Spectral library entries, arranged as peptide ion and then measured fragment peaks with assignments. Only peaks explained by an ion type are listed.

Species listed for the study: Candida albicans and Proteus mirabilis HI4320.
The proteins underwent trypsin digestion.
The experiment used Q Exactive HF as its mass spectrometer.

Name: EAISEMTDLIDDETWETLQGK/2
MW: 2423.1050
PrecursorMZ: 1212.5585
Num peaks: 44
129.103 28 y1-H2O+
130.086 12 y1-NH3+
147.113 20 y1+
159.092 14 W immonium
173.092 41 a2+
183.076 19 b2-H2O+
183.113 26 int(IS-H2O)
199.071 40 int(SE-H2O)
201.087 100 b2+
201.122 31 int(IS)
204.135 50 y2+
217.082 58 int(SE)
229.119 11 int(DL)
233.095 17 int(MT)
242.150 12 int(LQ)
288.134 13 int(TW)
296.161 23 b3-H2O+
312.156 17 int(ISE-H2O)
314.175 49 b3+
315.165 47 y3-NH3+
316.130 14 int(WE)
328.112 18 int(DET-H2O)
330.114 20 int(SEM-H2O)
330.166 24 int(ISE)
332.193 54 y3+
346.124 17 int(DET)
348.123 47 int(SEM)
383.194 37 b4-H2O+
401.205 15 b4+
445.277 47 y4+
461.209 11 int(ISEM)
512.240 31 b5-H2O+
530.252 19 b5+
546.326 88 y5+
643.271 14 b6-H2O+
658.352 15 y6-NH3+
675.372 39 y6+
861.450 30 y7+
877.357 14 b8+
962.492 15 y8+
1206.560 18 y10+
1321.599 32 y11+
1434.659 19 y12+
1547.738 13 y13+
Certainty: confident

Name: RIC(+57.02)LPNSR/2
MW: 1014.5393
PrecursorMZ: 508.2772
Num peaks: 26
157.109 23 y1-H2O+
158.092 43 y1-NH3+
175.119 100 y1+
183.149 28 int(LP-CO)
202.084 10 int(NS)
211.143 9 int(LP)
212.103 29 int(PN)
245.125 17 y2-NH3+
253.166 17 b2-NH3+
299.137 16 int(PNS)
359.166 10 y3-NH3+
371.174 10 int(C(+57.02)LP)
413.197 31 b3-NH3+
430.225 37 b3+
456.219 37 y4-NH3+
473.247 52 y4+
499.764 54 prec-NH3++
515.313 76 a4+
526.281 30 b4-NH3+
543.307 75 b4+
586.335 19 y5+
726.405 13 a6+
746.362 59 y6+
754.403 29 b6+
824.414 8 b7-NH3+
859.447 47 y7+
Certainty: confident

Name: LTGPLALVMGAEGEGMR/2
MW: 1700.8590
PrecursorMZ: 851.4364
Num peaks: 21
127.087 32 int(GP-CO)
155.081 32 int(GP)
157.133 24 int(LA-CO)
175.119 39 y1+
183.149 61 int(PL-CO)
185.127 19 int(LA)
197.128 39 b2-H2O+
211.144 33 int(PL)
215.138 23 b2+
268.164 26 int(GPL)
282.180 30 int(PLA)
339.202 33 int(GPLA)
363.181 41 y3+
535.331 23 b6-H2O+
549.245 50 y5+
553.338 24 b6+
806.337 90 y8+
937.387 100 y9+
1036.450 86 y10+
1149.534 85 y11+
1220.580 59 y12+
Certainty: confident

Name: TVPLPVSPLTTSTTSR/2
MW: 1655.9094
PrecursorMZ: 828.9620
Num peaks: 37
157.097 3 int(SP-CO)
169.133 70 int(VP-CO)
173.128 55 a2+
175.118 11 y1+
183.149 96 int(PL-CO)
185.092 4 int(SP)
187.107 5 int(VS)
197.128 43 int(VP)
201.123 29 b2+
211.144 57 int(PL)
262.152 4 y2+
266.149 7 int(PVS-H2O)
280.166 3 b3-H2O+
284.160 61 int(PVS)
294.180 5 int(PLT-H2O)
298.176 20 b3+
308.197 8 int(PLP)
312.191 6 int(PLT)
407.264 6 int(VPLP)
464.246 4 y4+
482.260 8 y9++
494.300 5 int(PLPVS)
525.768 5 y10++
551.275 6 y5+
623.835 5 y12++
652.321 17 y6+
753.374 25 y7+
866.449 8 y8+
963.509 90 y9+
1032.528 4 y10-H2O+
1033.519 4 y10-NH3+
1050.541 72 y10+
1149.613 14 y11+
1228.640 7 y12-H2O+
1246.663 100 y12+
1359.736 5 y13+
1456.790 16 y14+
Certainty: confident